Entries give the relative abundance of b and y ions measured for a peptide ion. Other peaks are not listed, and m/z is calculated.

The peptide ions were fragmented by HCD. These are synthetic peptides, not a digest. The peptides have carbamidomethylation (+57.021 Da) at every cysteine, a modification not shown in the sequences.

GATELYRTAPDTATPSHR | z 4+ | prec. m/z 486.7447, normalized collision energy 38
    496.263;100 <y4>
    175.119;29 <y1>
    399.210;27 <y3>
    248.635;22 <y4 2+>
    597.310;21 <y5>
    668.347;11 <y6>
    129.066;10 <b2>
    312.178;7 <y2>
    769.395;7 <y7>
    793.408;6 <y14 2+>
    230.114;5 <b3>
    884.422;4 <y8>
    963.489;4 <b9>
    299.159;3 <y5 2+>
    736.866;3 <y13 2+>
    791.405;3 <b7>
    437.225;2 <y12 3+>
    773.381;2 <b15 2+>
    885.426;2 <b17 2+>
    981.475;2 <y9>
    1175.569;2 <b11>

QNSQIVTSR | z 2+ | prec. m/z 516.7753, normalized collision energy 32
    462.267;100 <y4>
    575.351;66 <y5>
    790.442;60 <y7>
    363.199;58 <y3>
    175.119;25 <y1>
    703.410;21 <y6>
    904.485;18 <y8>
    262.151;14 <y2>
    330.141;14 <b3>
    243.109;9 <b2>

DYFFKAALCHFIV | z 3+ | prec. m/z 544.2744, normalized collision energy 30
    676.863;100 <y11 2+>
    118.086;63 <y1>
    603.329;52 <y10 2+>
    627.292;48 <b10 2+>
    279.098;43 <b2>
    700.826;34 <b11 2+>
    231.170;31 <y2>
    701.329;24 <b5>
    529.794;20 <y9 2+>
    426.166;16 <b3>
    930.487;15 <y8>
    843.404;13 <b7>
    1058.582;13 <y9>
    757.368;12 <b12 2+>
    859.449;12 <y7>
    515.298;11 <y4>
    788.412;11 <y6>

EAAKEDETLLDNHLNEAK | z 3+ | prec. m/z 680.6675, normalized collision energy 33
    218.150;100 <y2>
    940.448;87 <y8>
    147.113;58 <y1>
    574.320;54 <y5>
    1053.532;54 <y9>
    461.235;48 <y4>
    413.214;39 <y7 2+>
    825.421;39 <y7>
    820.892;36 <y14 2+>
    201.087;34 <b2>
    711.378;34 <y6>
    874.379;32 <b8>
    527.270;27 <y9 2+>
    911.926;26 <b16 2+>
    987.463;25 <b9>
    356.193;21 <y6 2+>
    470.728;21 <y8 2+>
    884.939;21 <y15 2+>
    756.370;20 <y13 2+>
    608.291;16 <b11 2+>
    733.842;16 <b13 2+>
    773.331;16 <b7>
    920.458;15 <y16 2+>
    583.812;14 <y10 2+>
    847.405;13 <b15 2+>
    634.336;12 <y11 2+>
    347.193;11 <y3>
    529.262;11 <b5>
    644.289;11 <b6>
    494.235;10 <b9 2+>
    1166.616;10 <y10>
    947.445;9 <b17 2+>
    1215.574;9 <b11>
    400.219;8 <b4>
    698.857;8 <y12 2+>
    790.384;8 <b14 2+>
    272.124;7 <b3>
    1267.664;6 <y11>
    1329.617;5 <b12>
    437.693;4 <b8 2+>
    1100.547;3 <b10>

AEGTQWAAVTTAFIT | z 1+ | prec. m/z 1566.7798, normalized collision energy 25
    914.437;100 <b9>
    1334.638;93 <b13>
    1447.722;93 <b14>
    1187.569;69 <b12>
    1015.484;38 <b10>
    815.368;35 <b8>
    1116.532;30 <b11>
    744.331;19 <b7>
    673.294;7 <b6>
    752.419;4 <y7>
    823.456;4 <y8>
    894.493;4 <y9>
    1208.631;3 <y11>
    487.215;2 <b5>

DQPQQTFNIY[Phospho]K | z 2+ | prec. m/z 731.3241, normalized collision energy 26
    609.781;100 <y9 2+>
    1218.555;25 <y9>
    244.093;12 <b2>
    865.386;6 <y6>
    390.142;5 <y2>
    993.444;4 <y7>
    617.269;3 <y4>
    764.338;3 <y5>
    147.113;2 <y1>
    503.227;1 <y3>

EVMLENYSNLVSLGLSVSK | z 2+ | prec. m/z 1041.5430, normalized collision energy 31
    790.467;100 <y8>
    229.118;74 <b2>
    590.351;63 <y6>
    360.159;58 <b3>
    1203.694;56 <y12>
    420.245;44 <y4>
    889.535;44 <y9>
    234.145;29 <y2>
    703.435;26 <y7>
    1480.801;25 <y14>
    1366.758;20 <y13>
    1002.619;18 <y10>
    1116.662;18 <y11>
    473.243;16 <b4>
    333.213;15 <y3>
    1609.843;12 <y15>
    147.113;11 <y1>
    533.329;11 <y5>
    879.392;10 <b7>
    602.285;9 <b5>
    716.328;7 <b6>
    1193.551;7 <b10>
    966.424;2 <b8>

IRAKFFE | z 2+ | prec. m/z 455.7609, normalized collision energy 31
    616.393;100 <b5>
    469.325;96 <b4>
    295.129;76 <y2>
    148.060;71 <y1>
    308.700;57 <b5 2+>
    382.234;42 <b6 2+>
    763.461;21 <b6>
    270.192;17 <b2>

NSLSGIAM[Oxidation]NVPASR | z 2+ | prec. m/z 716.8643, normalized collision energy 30
    430.241;100 <y4>
    861.425;66 <y8>
    1118.562;58 <y11>
    1031.530;33 <y10>
    315.166;28 <b3>
    790.388;23 <y7>
    202.082;21 <b2>
    643.352;15 <y6>
    974.509;10 <y9>
    529.309;9 <y5>
    402.198;8 <b4>
    1003.488;8 <b10>
    616.327;7 <y12 2+>
    1231.646;6 <y12>
    175.119;5 <y1>
    559.785;5 <y11 2+>
    572.304;5 <b6>
    262.151;4 <y2>
    333.188;4 <y3>
    459.220;4 <b5>
    904.419;3 <b9>
    1100.541;3 <b11>
    516.269;1 <y10 2+>

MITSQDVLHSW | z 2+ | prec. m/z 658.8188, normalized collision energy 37
    429.188;100 <y3>
    245.132;55 <b2>
    1072.506;28 <y9>
    292.129;27 <y2>
    542.272;27 <y4>
    205.097;22 <y1>
    971.458;18 <y8>
    756.367;16 <y6>
    346.180;15 <b3>
    641.341;12 <y5>
    884.426;6 <y7>
    593.299;5 <y10 2+>
    1185.590;3 <y10>
    561.270;2 <b5>

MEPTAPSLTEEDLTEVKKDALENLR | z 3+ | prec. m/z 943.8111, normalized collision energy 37
    715.410;100 <y6>
    958.532;73 <y8>
    1150.603;67 <y20 2+>
    1086.627;62 <y9>
    830.437;60 <y7>
    175.119;45 <y1>
    261.090;42 <b2>
    1185.695;42 <y10>
    1314.738;42 <y11>
    1002.018;36 <y17 2+>
    1415.785;36 <y12>
    402.246;25 <y3>
    531.289;22 <y4>
    1102.076;22 <y19 2+>
    764.938;19 <y13 2+>
    1058.560;18 <y18 2+>
    822.452;17 <y14 2+>
    1528.869;17 <y13>
    530.228;16 <b5>
    951.494;16 <y16 2+>
    886.973;15 <y15 2+>
    1186.121;15 <y21 2+>
    1643.896;15 <y14>
    708.396;14 <y12 2+>
    1772.939;14 <y15>
    288.203;13 <y2>
    644.373;11 <y5>
    543.817;8 <y9 2+>
    1285.171;7 <y23 2+>